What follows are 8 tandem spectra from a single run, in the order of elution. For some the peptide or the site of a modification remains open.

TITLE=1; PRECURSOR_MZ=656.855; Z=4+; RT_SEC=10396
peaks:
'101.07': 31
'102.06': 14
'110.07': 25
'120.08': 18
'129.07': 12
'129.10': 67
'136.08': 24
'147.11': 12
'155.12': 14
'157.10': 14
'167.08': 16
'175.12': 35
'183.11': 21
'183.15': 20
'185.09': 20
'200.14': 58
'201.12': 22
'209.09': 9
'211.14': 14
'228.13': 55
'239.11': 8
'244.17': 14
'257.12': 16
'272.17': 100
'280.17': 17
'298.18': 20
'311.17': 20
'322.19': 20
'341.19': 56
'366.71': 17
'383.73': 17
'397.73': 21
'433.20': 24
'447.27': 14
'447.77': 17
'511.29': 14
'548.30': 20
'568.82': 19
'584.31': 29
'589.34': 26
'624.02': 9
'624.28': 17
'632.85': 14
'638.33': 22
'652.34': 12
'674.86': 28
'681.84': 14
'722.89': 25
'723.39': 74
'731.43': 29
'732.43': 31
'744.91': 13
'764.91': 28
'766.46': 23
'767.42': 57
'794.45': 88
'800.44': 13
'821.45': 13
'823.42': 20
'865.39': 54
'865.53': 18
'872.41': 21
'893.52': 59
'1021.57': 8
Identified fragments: y_1 = 175.12, y_2 = 272.17, y_7 = 865.39, y_7++ = 433.20, y_11++ = 638.33, y_12++ = 681.84, b_6 = 584.31, b_7++ = 341.19, b_8 = 794.45, b_8++ = 397.73, b_9 = 893.52, b_9++ = 447.27, b_10 = 1021.57, b_10++ = 511.29, b_15++ = 767.42, y_11-H3PO4++ = 589.34, y_12-H3PO4++ = 632.85, a_9 = 865.53, internal-LSP-H2O = 280.17, internal-LSP = 298.18, Imm-Q = 101.07
Putative peptide: TASRPAPLVQQLSPSLLPNSKS[+79.9663]PR
Estimated confidence: medium
Could also be: TASRPAPLVQQLSPSLLPNS[+79.9663]KSPR (very low)
Localization is not certain.
Precursor neutral mass: 2623.391 Da

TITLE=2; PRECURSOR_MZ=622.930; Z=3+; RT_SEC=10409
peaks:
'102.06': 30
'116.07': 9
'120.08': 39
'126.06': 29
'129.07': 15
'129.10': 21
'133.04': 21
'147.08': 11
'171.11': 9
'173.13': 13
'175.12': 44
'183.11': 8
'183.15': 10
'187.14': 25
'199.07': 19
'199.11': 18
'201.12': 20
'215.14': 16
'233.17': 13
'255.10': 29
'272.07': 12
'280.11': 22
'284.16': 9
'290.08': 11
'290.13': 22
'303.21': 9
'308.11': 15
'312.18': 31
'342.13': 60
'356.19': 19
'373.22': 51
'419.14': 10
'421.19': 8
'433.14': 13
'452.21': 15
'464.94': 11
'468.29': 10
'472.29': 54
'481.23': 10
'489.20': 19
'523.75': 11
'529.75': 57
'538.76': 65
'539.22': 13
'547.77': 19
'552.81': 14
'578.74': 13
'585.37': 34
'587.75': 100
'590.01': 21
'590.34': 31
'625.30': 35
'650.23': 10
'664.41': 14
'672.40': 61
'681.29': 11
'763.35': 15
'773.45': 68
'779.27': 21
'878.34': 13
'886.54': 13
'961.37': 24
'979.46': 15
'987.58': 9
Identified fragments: y_1 = 175.12, y_2 = 312.18, y_5 = 625.30, y_9++ = 539.22, y_10++ = 587.75, b_3 = 433.14, y_9-H3PO4 = 979.46, y_10-H3PO4++ = 538.76, y_10-H2O++ = 578.74, b_2-H2O = 255.10, a_1 = 116.07, internal-C[+57.0215]FL = 421.19, Imm-E = 102.06, Imm-F = 120.08, Imm-C(cam) = 133.04
Putative peptide: [+42.0106]-TEC[+57.0215]FLPPTSS[+79.9663]PSEHR
Estimated confidence: low
Could also be: [+42.0106]-TEC[+57.0215]FLPPTS[+79.9663]SPSEHR (very low); [+42.0106]-TEC[+57.0215]FLPPT[+79.9663]SSPSEHR (very low)
Localization is not certain.
Precursor neutral mass: 1865.768 Da

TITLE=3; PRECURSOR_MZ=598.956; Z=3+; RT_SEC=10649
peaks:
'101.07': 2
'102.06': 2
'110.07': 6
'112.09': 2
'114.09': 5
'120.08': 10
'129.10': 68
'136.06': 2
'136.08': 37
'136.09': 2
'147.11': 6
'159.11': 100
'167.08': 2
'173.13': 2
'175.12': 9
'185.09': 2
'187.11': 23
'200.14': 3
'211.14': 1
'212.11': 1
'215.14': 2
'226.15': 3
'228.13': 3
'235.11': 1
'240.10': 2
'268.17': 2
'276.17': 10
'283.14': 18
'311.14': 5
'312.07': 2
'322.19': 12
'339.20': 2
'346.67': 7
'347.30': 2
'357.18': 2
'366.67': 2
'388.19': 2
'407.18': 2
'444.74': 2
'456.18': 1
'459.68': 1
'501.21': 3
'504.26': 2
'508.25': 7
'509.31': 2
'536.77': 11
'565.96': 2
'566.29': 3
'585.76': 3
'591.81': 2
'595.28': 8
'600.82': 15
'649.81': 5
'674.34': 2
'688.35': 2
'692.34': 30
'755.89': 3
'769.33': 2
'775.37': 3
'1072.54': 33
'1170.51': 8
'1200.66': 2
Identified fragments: y_1 = 175.12, y_2 = 322.19, y_4 = 508.25, y_5 = 595.28, y_6 = 692.34, y_6++ = 346.67, y_10 = 1170.51, y_10++ = 585.76, y_11++ = 649.81, b_2 = 187.11, y_7-H3PO4 = 775.37, y_7-H3PO4++ = 388.19, y_10-H3PO4 = 1072.54, y_10-H3PO4++ = 536.77, y_11-H3PO4++ = 600.82, y_13-H3PO4++ = 755.89, b_13-H3PO4++ = 688.35, a_2 = 159.11, prec-H3PO4+++ = 566.29, internal-PS-H2O = 167.08, internal-PS = 185.09, internal-KP = 226.15, internal-FK = 276.17, internal-YF-CO = 283.14, internal-YF = 311.14, Imm-E = 102.06, Imm-R-NH3 = 112.09, Imm-F = 120.08, Imm-Y = 136.08
Putative peptide: SVYFKPSLT[+79.9663]PSGEFR
Estimated confidence: fairly high
Could also be: -
Elemental formula: C80H120N19O26P; Theoretical neutral mass: 1793.8390 Da; Intensity explained: 73%; Precursor neutral mass: 1793.846 Da

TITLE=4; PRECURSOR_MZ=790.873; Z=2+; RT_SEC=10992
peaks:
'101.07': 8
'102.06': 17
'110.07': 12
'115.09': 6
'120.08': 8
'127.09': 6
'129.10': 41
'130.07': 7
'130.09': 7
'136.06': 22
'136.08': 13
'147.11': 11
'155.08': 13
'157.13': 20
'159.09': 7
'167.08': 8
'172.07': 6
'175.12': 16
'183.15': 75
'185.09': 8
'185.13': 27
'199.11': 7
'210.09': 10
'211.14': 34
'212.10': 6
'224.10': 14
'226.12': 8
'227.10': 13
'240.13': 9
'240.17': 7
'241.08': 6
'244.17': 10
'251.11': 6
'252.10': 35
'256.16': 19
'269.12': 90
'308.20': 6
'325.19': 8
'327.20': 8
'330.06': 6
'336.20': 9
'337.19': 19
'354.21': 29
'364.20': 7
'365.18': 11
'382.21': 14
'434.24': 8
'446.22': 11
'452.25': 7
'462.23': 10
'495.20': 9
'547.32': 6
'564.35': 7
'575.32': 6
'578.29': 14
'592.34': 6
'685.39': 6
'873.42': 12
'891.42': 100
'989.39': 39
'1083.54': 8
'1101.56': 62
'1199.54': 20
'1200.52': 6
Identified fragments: y_1 = 147.11, y_4 = 452.25, y_9 = 989.39, y_9++ = 495.20, y_11 = 1199.54, b_2 = 172.07, b_3 = 269.12, b_4 = 382.21, b_6 = 592.34, y_1-H2O = 129.10, y_1-NH3 = 130.09, y_4-H2O = 434.24, y_6-H3PO4 = 578.29, y_9-H3PO4 = 891.42, y_9-H3PO4++ = 446.22, y_11-H3PO4 = 1101.56, b_3-H2O = 251.11, b_3-NH3 = 252.10, b_4-H2O = 364.20, b_4-NH3 = 365.18, b_5-NH3 = 462.23, b_6-NH3 = 575.32, a_4 = 354.21, a_6 = 564.35, internal-GP-CO = 127.09, internal-GP = 155.08, internal-PS-H2O = 167.08, internal-PL-CO = 183.15, internal-PS = 185.09, internal-PL = 211.14, internal-PLP = 308.20, Imm-E = 102.06, Imm-F = 120.08
Putative peptide: NGPLPIPSEGS[+79.9663]GFTK
Estimated confidence: fairly high
Could also be: NGPLPIPS[+79.9663]EGSGFTK (very low); NGPLPIPSEGSGFT[+79.9663]K (very low)
Localization is not certain.
Elemental formula: C67H106N17O25P; Theoretical neutral mass: 1579.7283 Da; Intensity explained: 69%; Precursor neutral mass: 1579.731 Da

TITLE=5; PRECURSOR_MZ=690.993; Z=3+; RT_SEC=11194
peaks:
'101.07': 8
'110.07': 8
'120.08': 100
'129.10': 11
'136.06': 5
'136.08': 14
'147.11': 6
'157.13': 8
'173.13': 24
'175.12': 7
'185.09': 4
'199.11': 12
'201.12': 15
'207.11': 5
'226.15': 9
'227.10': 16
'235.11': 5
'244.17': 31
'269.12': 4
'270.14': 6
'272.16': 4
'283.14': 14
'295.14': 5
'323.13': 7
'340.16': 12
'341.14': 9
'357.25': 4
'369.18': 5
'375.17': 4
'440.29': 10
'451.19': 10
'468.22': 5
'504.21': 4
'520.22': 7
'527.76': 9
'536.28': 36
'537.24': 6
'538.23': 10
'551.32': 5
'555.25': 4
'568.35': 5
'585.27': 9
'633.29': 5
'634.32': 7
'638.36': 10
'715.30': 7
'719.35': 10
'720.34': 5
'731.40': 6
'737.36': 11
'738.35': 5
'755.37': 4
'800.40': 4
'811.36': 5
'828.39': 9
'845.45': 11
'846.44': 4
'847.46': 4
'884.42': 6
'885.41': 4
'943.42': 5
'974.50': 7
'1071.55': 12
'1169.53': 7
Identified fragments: y_1 = 147.11, y_2 = 244.17, y_3 = 357.25, y_7 = 943.42, y_9 = 1169.53, y_9++ = 585.27, b_3 = 283.14, b_4 = 340.16, b_5 = 468.22, b_6 = 555.25, b_8 = 755.37, y_1-H2O = 129.10, y_2-H2O = 226.15, y_4-H3PO4 = 440.29, y_5-H3PO4 = 568.35, y_6-H3PO4 = 731.40, y_7-H3PO4 = 845.45, y_8-H3PO4 = 974.50, y_9-H3PO4 = 1071.55, y_9-H3PO4++ = 536.28, b_4-NH3 = 323.13, b_5-NH3 = 451.19, b_6-H2O = 537.24, b_6-NH3 = 538.23, b_8-H2O = 737.36, b_8-NH3 = 738.35, b_9-H2O = 884.42, b_9-NH3 = 885.41, a_1 = 101.07, internal-SL-CO = 173.13, internal-PE-CO = 199.11, internal-SL = 201.12, internal-SF-CO = 207.11, internal-PE = 227.10, internal-SF = 235.11, internal-PEN = 341.14, internal-PENY = 504.21, internal-QT[+79.9663]LP = 520.22, Imm-F = 120.08, Imm-Y = 136.08
Putative peptide: QGPGQSLSFPENYQT[+79.9663]LPK
Estimated confidence: high
Could also be: -
Elemental formula: C89H136N23O32P; Theoretical neutral mass: 2069.9459 Da; Intensity explained: 77%; Precursor neutral mass: 2069.957 Da

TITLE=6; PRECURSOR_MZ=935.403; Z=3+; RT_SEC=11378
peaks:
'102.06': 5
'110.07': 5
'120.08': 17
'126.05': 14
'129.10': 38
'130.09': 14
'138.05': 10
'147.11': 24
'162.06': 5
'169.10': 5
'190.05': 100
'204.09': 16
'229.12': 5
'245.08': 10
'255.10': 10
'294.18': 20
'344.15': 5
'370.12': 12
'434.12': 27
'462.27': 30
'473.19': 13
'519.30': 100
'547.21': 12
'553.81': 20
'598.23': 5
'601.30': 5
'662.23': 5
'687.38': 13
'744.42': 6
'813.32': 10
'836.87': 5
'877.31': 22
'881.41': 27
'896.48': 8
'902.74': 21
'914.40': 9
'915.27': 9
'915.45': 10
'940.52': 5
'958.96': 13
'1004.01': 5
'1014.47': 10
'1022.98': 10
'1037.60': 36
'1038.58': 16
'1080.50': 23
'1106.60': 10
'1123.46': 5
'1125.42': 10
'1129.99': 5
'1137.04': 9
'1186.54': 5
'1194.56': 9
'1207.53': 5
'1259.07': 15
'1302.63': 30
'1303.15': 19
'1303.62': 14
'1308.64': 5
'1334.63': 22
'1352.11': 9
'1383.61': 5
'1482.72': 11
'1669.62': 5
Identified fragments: y_1 = 147.11, y_2 = 294.18, y_4 = 462.27, y_6 = 687.38, y_8 = 940.52, y_9 = 1037.60, y_9++ = 519.30, b_7 = 915.27, b_9 = 1125.42, y_1-H2O = 129.10, y_1-NH3 = 130.09, y_10-H3PO4 = 1106.60, y_10-H3PO4++ = 553.81, y_14-H3PO4 = 1482.72, y_17-H3PO4++ = 896.48, b_15-H3PO4 = 1669.62, prec-H3PO4+++ = 902.74, internal-DLD = 344.15, internal-EDLD = 473.19, Imm-E = 102.06, Imm-F = 120.08
Putative peptide: M[+15.9949]EDLDQS[+79.9663]PLVSSSDS[+79.9663]PPRPQPAFK
Estimated confidence: fairly high
Could also be: -
Elemental formula: C113H180N30O47P2S; Theoretical neutral mass: 2803.1813 Da; Intensity explained: 42%; Precursor neutral mass: 2803.187 Da

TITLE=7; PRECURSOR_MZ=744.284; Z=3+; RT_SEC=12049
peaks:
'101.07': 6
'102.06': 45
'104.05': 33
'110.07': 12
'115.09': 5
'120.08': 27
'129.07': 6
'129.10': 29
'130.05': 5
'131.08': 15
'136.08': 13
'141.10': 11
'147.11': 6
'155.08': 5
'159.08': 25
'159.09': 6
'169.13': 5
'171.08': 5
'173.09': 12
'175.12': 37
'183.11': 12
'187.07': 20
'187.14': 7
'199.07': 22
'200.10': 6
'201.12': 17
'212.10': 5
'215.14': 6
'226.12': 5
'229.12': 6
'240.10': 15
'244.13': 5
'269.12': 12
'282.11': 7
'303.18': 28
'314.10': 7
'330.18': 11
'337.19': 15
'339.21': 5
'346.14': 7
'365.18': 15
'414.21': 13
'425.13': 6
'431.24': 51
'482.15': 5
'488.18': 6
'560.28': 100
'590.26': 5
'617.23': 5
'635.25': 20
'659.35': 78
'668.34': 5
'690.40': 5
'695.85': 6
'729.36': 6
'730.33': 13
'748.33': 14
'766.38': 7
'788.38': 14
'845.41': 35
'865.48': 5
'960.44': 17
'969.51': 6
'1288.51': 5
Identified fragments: y_1 = 175.12, y_2 = 303.18, y_3 = 431.24, y_4 = 560.28, y_5 = 659.35, y_5++ = 330.18, y_6 = 788.38, y_7 = 845.41, y_8 = 960.44, b_2 = 159.08, y_3-NH3 = 414.21, b_5-H3PO4 = 488.18, b_6-H3PO4 = 635.25, b_7-H3PO4 = 748.33, a_2 = 131.08, internal-GE = 187.07, internal-EV-CO = 201.12, internal-EV = 229.12, Imm-Q = 101.07, Imm-E = 102.06, Imm-M = 104.05, Imm-F = 120.08
Putative peptide: ASMS[+79.9663]EFLES[+79.9663]EDGEVEQQR
Estimated confidence: fairly high
Could also be: AS[+79.9663]MSEFLES[+79.9663]EDGEVEQQR (very low)
Localization is not certain.
Elemental formula: C84H133N23O42P2S; Theoretical neutral mass: 2229.8174 Da; Intensity explained: 64%; Precursor neutral mass: 2229.830 Da

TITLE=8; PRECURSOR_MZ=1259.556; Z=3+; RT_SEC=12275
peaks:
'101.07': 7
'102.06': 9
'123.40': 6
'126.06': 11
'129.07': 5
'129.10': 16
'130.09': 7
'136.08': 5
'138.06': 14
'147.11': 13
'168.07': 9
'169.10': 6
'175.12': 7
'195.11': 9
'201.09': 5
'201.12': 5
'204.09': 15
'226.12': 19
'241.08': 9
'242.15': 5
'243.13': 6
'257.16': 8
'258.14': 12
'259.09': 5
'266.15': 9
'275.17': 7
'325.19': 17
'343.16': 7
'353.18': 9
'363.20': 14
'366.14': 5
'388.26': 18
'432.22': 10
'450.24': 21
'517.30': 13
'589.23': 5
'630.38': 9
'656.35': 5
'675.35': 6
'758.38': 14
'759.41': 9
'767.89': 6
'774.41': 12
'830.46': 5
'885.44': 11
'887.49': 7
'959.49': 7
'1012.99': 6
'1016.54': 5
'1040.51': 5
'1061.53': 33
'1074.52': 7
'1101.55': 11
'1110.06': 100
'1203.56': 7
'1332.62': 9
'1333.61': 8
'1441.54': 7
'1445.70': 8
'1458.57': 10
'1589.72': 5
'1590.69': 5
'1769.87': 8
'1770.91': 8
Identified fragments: y_1 = 147.11, y_2 = 275.17, y_3 = 388.26, y_4 = 517.30, y_5 = 630.38, y_6 = 759.41, y_7 = 830.46, y_8 = 959.49, y_9 = 1074.52, y_10 = 1203.56, y_11 = 1332.62, y_12 = 1445.70, y_15 = 1769.87, y_15++ = 885.44, b_3 = 343.16, y_1-H2O = 129.10, y_1-NH3 = 130.09, y_2-H2O = 257.16, y_2-NH3 = 258.14, a_2 = 201.12, internal-GAP = 226.12, internal-APP = 266.15, internal-PQV = 325.19, internal-APPP = 363.20, Imm-Q = 101.07, Imm-E = 102.06
Putative peptide: VENM[+15.9949]DISDEEEGGAPPPGS[+79.9663]PQVLEEDEAELELQK
Estimated confidence: very low
Could also be: VENM[+15.9949]DIS[+79.9663]DEEEGGAPPPGSPQVLEEDEAELELQK (very low); VENMDIS[+79.9663]DEEEGGAPPP[+15.9949]GSPQVLEEDEAELELQK (very low)
Localization is not certain.
Precursor neutral mass: 3775.646 Da

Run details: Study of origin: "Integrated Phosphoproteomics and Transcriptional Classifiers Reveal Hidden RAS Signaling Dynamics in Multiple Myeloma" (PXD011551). The material is from Homo sapiens. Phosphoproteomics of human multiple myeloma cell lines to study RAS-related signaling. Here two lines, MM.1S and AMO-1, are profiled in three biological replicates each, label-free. Experimental condition: health: multiple myeloma; strain: AMO-1; extract: phosphopeptide enrichment (Fe3+-IMAC). The digestion used trypsin. Spectra were acquired by HCD fragmentation; the instrument was Q Exactive Plus.